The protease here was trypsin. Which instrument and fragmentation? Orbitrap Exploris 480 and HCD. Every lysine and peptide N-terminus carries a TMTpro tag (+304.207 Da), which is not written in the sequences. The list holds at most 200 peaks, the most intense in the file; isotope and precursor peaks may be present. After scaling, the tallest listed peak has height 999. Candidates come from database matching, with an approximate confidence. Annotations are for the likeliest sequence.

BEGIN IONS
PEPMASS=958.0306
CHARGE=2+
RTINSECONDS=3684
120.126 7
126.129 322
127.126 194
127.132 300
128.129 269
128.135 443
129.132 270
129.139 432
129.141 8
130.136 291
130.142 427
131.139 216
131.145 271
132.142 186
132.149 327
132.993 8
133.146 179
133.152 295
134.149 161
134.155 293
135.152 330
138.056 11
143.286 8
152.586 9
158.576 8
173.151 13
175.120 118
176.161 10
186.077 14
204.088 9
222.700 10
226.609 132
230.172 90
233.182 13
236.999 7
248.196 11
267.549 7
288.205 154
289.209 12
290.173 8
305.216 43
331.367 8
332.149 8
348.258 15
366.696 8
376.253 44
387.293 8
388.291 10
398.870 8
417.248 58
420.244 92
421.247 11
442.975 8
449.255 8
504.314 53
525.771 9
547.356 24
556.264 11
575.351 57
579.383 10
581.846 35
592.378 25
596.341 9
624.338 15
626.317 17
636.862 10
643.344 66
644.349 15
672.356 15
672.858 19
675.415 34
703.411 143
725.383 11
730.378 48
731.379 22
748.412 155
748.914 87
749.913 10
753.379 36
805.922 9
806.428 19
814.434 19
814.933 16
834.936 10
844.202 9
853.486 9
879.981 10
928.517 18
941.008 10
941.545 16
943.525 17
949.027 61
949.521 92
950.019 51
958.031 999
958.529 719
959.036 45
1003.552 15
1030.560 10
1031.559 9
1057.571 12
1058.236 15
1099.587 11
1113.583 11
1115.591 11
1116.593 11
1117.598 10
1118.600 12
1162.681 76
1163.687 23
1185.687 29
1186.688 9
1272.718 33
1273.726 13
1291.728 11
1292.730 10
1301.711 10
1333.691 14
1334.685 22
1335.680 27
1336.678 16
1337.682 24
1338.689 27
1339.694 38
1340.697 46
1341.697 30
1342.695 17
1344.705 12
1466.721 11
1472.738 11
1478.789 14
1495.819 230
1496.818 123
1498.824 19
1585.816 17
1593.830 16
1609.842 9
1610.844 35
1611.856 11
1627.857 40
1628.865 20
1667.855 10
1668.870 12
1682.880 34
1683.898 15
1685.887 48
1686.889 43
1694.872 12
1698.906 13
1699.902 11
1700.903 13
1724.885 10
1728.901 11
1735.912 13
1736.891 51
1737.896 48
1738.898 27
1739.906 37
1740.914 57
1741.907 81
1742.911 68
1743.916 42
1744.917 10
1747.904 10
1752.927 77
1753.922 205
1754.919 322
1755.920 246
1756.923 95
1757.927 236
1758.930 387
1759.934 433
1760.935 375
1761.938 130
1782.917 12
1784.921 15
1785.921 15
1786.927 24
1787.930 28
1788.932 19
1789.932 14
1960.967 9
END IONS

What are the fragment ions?
| m/z | ion |
|---|---|
| 175.120 | y1 +R |
| 288.205 | y2 +L |
| 417.248 | y3 +E |
| 643.344 | y5 +PE |
| 730.378 | y6 +S |
| 1162.681 | y7 +K |
| 581.846 | y7²⁺ |
| 1291.728 | y8 +E |
| 1495.819 | y10 +GF |
| 748.412 | y10²⁺ |
| 420.244 | b1 +D |
| 624.338 | b3 +GF |
| 753.379 | b4 +E |
| 1185.687 | b5 +K |
| 1272.718 | b6 +S |
| 636.862 | b6²⁺ |
| 1498.824 | b8 +PE |
| 1627.857 | b9 +E |
| 814.434 | b9²⁺ |
| 626.317 | y5-NH3 |
| 1478.789 | y10-NH3 |
| 1609.842 | b9-H2O |
| 1610.844 | b9-NH3 |
| 805.922 | b9-NH3²⁺ |
| 596.341 | a3 |
| 725.383 | a4 |
| 949.027 | p-H2O²⁺ |
| 949.521 | p-NH3²⁺ |
| 958.031 | p²⁺ |
| 305.216 | cleaved tag |
| 126.129 | tag reporter |
| 127.126 | tag reporter |
| 127.132 | tag reporter |
| 128.129 | tag reporter |
| 128.135 | tag reporter |
| 129.132 | tag reporter |
| 129.139 | tag reporter |
| 129.141 | tag reporter |
| 130.136 | tag reporter |
| 130.142 | tag reporter |
| 131.139 | tag reporter |
| 131.145 | tag reporter |
| 132.142 | tag reporter |
| 132.149 | tag reporter |
| 133.146 | tag reporter |
| 133.152 | tag reporter |
| 134.149 | tag reporter |
| 134.155 | tag reporter |
| 135.152 | tag reporter |
| 289.209 | y2 M+1 |
| 421.247 | b1 M+1 |
| 644.349 | y5 M+1 |
| 731.379 | y6 M+1 |
| 748.914 | y10²⁺ M+1 |
| 814.933 | b9²⁺ M+1 |
| 950.019 | p-NH3²⁺ M+1 |
| 958.529 | p²⁺ M+1 |
| 959.036 | p²⁺ M+2 |
| 1163.687 | y7 M+1 |
| 1186.688 | b5 M+1 |
| 1273.726 | b6 M+1 |
| 1292.730 | y8 M+1 |
| 1496.818 | y10 M+1 |
| 1611.856 | b9-NH3 M+1 |
| 1628.865 | b9 M+1 |

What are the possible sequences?
DGFEKSPEELR (99%)

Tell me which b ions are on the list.
b1, b3, b4, b5, b6, b8 and b9.

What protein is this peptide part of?
Thiosulfate sulfurtransferase (Tst, P52196), residues 220 to 230.

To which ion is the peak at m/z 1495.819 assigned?
The annotation at m/z 1495.819 is y10, which stands for the last 10 residues (GFEKSPEELR), charge 1+.

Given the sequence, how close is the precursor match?
From the calculated m/z, 958.0245, an error of +6.4 ppm follows.